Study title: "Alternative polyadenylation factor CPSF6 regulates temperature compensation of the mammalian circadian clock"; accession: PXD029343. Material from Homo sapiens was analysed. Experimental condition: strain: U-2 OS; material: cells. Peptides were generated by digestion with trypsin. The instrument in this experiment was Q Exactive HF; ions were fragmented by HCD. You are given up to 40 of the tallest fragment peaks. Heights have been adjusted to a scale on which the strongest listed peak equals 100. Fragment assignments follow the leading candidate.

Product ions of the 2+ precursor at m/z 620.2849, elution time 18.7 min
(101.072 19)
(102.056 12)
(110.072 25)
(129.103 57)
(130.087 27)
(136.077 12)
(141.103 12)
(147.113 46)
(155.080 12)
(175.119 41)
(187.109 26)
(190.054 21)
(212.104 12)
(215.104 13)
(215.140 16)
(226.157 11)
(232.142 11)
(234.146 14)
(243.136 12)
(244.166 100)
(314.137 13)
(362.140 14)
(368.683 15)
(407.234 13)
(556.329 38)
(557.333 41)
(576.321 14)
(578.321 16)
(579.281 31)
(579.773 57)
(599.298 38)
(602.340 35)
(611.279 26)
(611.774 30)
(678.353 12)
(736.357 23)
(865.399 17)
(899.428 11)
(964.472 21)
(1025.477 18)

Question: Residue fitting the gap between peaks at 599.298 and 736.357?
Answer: The two peaks differ by 137.059; this matches histidine (H), residue mass 137.059.

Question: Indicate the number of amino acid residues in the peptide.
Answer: It has 10 residues.

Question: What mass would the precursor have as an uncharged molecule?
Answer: M = (m/z − 1.00728) × 2 = 1238.555 Da.

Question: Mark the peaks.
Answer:
175.12 y1
599.30 y5
611.77 p-NH3 2+
611.28 p-H2O 2+
110.07 imm(H)
736.36 y6
964.47 y8
101.07 a1
865.40 y7
368.68 y6 2+
136.08 imm(Y)
102.06 imm(E)
212.10 b2-CH4SO

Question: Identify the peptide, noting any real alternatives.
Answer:
- QM[+15.9949]VEHGGFYR - 99%